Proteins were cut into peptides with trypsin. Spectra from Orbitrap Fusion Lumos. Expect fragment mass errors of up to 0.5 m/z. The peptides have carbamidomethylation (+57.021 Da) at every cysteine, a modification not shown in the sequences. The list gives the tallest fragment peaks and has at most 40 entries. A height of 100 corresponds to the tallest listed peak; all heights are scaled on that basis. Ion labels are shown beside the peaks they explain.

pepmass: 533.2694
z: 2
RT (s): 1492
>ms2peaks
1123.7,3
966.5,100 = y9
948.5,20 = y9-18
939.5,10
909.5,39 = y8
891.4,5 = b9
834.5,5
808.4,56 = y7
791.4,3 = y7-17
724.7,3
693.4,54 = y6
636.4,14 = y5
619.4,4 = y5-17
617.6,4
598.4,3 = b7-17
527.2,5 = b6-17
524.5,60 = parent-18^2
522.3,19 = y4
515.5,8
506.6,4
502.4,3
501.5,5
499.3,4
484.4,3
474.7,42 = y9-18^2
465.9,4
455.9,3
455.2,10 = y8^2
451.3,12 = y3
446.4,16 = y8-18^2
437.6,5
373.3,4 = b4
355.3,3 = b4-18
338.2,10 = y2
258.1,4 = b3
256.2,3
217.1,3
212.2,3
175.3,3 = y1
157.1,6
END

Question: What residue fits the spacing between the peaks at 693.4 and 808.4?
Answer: Here the gap is 115.0, a match for aspartate (D) with its residue mass of 115.0.

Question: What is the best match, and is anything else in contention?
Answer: VGTDGNALYR
Match confidence: 99%

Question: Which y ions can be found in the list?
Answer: y1, y2, y3, y4, y5, y6, y7, y8 and y9.

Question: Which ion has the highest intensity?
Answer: What appears at m/z 966.5 is y9, namely the last 9 residues (GTDGNALYR), charge 1+.

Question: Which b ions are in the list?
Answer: b3, b4 and b9.

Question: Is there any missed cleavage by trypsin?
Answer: No missed sites.